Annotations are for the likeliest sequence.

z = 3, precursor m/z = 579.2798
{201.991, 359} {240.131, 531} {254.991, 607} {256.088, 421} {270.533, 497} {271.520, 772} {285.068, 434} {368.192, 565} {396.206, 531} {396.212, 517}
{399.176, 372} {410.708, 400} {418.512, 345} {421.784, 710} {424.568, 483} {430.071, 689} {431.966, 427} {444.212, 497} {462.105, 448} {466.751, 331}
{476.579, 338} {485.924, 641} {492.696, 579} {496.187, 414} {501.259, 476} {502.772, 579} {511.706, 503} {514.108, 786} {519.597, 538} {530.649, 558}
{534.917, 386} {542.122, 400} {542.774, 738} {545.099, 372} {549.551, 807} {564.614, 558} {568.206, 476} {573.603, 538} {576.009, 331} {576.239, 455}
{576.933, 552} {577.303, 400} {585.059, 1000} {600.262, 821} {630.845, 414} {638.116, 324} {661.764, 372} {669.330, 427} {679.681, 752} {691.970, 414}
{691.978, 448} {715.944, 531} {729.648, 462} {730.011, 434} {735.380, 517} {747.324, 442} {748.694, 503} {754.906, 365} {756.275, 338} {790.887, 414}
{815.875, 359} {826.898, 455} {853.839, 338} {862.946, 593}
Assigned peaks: y3 +WGH (399.176); y5 +SN (600.262); y6 +F (747.324); b7++ (466.751); b11++ (669.330); b13++ +WG (790.887); y4-NH3 (496.187); parent-NH3+++ (573.603)
Top candidate: NRYKQEIGFSNWGH (90%)
Mods: none | Precursor mass error: -2.9 ppm | Bond coverage: 5 of 13 | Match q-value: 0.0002 | Protein match: Mid1-interacting protein 1 (Mid1ip1, Q9CQ20) | Residues: 169-182 | Organism: Mus musculus | Precursor neutral mass: 1734.818 Da

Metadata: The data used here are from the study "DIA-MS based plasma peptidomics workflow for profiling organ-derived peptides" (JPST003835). The sample was sourced from Mus musculus. Endogenous peptide extraction from mouse plasma (6 µL equivalent) and organs (400 µg equivalent); timsTOF HT LC-MS with DDA and DIA acquisition; some liver DDA runs compare precursor charge ranges 1-5 and 2-5. Digestion enzyme: none used. Instrument: timsTOF HT.